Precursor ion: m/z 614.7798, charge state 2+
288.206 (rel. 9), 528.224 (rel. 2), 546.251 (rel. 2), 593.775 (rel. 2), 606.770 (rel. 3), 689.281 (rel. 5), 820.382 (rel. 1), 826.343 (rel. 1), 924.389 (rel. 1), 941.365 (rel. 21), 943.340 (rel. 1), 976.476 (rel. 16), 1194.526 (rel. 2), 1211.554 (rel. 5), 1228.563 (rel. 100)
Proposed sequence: HDC(cam)RQEDLR
Estimated probability: 90%
Alternatives: -
Mods: carbamidomethylation on C3 | Mass error: +2.9 ppm | Stretches of unproven order: C3-D7, L8-R9
Fragment ions: 288.206 y2, 976.476 y7, 546.251 y8(2+), 941.365 b7

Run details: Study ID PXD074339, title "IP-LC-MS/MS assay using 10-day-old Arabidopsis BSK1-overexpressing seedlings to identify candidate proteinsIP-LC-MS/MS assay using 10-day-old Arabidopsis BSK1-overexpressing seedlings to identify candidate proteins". The sample was taken from Arabidopsis thaliana. Sample details: material: seedlings; time: 10 days; extract: anti-GFP immunoprecipitation. enzyme=trypsin. Note that the data were acquired on timsTOF Pro with CID fragmentation.